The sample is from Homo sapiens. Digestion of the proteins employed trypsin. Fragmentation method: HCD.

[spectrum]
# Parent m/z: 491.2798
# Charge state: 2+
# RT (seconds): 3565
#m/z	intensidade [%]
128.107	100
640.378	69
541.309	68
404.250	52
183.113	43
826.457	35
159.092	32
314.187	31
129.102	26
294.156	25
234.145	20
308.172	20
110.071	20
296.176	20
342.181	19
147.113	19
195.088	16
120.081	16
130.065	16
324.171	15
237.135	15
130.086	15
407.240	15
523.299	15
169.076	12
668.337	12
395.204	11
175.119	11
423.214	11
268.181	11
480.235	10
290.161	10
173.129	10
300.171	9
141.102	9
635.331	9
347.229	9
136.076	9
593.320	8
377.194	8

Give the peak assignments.
y1 147.113, y2 234.145, y3 347.229, y4 404.250, y5 541.309, y6 640.378, y7 826.457, b2 342.181, b5 635.331, y1-H2O 129.102, y1-NH3 130.086, y5-H2O 523.299, b2-H2O 324.171, a1 128.107, a2 314.187, int(HG) 195.088, int(VH) 237.135, int(VHG) 294.156, int(HGL) 308.172, int(HGLS) 395.204, int(VHGL) 407.240, int(WVH) 423.214, int(WVHG) 480.235, immonium H 110.071, immonium W 159.092

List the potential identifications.
[+42.0106]-LWVHGLSK
How sure: 0.99

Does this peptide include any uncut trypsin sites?
No missed cleavages.